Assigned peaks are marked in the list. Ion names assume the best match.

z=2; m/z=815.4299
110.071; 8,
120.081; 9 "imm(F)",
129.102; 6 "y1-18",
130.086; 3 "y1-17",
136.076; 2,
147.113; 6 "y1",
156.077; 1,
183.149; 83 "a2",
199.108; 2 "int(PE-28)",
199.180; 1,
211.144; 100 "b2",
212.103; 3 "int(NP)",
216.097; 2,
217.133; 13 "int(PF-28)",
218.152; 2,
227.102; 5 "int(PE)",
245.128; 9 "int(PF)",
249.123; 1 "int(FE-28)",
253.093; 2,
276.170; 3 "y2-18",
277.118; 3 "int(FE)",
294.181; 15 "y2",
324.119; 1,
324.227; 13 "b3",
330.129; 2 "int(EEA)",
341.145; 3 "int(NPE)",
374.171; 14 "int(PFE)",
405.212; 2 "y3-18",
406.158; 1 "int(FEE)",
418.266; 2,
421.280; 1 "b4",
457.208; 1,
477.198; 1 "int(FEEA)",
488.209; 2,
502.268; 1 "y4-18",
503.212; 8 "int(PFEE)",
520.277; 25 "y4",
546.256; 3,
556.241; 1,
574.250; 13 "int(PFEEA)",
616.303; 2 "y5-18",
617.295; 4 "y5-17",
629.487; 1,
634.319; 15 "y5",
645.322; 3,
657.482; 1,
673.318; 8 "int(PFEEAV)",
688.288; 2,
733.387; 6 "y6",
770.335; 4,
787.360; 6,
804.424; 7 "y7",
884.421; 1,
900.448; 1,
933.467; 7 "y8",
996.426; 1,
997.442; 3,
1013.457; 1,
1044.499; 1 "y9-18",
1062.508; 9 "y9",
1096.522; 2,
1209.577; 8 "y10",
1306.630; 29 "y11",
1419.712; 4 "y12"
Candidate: PILPFEEAVNPEFK
Conf.: 99%
Mods: none; Neutral mass: 1628.845 Da; Order taken from the database: P1-I2, P11-E12

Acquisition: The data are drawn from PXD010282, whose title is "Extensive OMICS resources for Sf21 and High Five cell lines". The study covers Spodoptera frugiperda and Trichoplusia ni. Digestion protease: trypsin. Fragment m/z values are singly charged equivalents where a charge could be assigned, and as recorded otherwise.